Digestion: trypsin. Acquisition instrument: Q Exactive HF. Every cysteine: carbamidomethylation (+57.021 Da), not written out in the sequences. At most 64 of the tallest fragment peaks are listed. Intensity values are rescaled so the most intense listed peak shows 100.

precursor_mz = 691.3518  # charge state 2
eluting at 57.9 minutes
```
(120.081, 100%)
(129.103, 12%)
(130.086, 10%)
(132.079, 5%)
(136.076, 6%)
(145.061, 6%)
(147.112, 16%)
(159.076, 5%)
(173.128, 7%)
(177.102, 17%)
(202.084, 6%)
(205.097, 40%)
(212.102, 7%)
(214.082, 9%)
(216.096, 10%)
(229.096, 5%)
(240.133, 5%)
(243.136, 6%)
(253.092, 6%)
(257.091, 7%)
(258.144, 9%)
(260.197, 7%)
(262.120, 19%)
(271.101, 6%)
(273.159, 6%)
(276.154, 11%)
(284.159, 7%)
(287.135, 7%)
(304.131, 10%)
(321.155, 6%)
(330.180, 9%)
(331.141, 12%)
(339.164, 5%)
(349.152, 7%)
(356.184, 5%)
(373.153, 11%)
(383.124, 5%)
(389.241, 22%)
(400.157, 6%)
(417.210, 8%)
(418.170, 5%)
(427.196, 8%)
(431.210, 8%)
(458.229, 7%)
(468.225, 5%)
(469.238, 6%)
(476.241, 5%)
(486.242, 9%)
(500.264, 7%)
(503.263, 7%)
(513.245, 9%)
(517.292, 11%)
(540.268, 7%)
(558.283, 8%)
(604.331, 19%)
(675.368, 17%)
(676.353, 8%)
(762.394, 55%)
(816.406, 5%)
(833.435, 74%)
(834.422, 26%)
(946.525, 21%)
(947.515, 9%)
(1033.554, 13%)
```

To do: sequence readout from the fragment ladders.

With m/z 691.3518 and charge 2+, the precursor has a neutral mass of 1380.689 Da.

The y ions, taken from the C-terminus, build up from water plus a proton (19.018):
y1 147.112: +128.094 = K
y2 276.154: +129.042 = E
y3 389.241: +113.087 = L/I
y4 517.292: +128.051 = Q
y5 604.331: +87.039 = S
y6 675.368: +71.037 = A
y7 762.394: +87.026 = S
y8 833.435: +71.041 = A
y9 946.525: +113.090 = L/I
y10 1033.554: +87.029 = S
End of the y ladder to MH+: 348.14 = an unresolved gap

Take a proton (1.007) as the start and read the b series from the N-terminus:
b2 205.097: +204.090 = a gap that could be F + G
b3 262.120: +57.023 = G
b4 349.152: +87.032 = S

From these steps alone: (204.090 Da)GSSLASASQLEK. Mass does not tell L from I, so L stands for either.

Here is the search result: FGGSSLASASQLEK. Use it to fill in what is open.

- FG: calculated 204.090, observed 204.090
Calculated mass 1380.689 Da; observed 1380.689 Da.

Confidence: near certain
Explained peaks: F immonium (120.081), y1-H2O (129.103), y1-NH3 (130.086), int. GS (145.061), y1 (147.112), int. AS (159.076), a2 (177.102), int. GGS (202.084), b2 (205.097), int. SQ (216.096), int. LE (243.136), y2-H2O (258.144), b3 (262.120), y2 (276.154), int. ASQ (287.135), a4 (321.155), b4-H2O (331.141), b4 (349.152), y3 (389.241), b5-H2O (418.170), y4-NH3 (500.264), y4 (517.292), y5 (604.331), y6 (675.368), y7 (762.394), y8-NH3 (816.406), y8 (833.435), y9 (946.525), y10 (1033.554)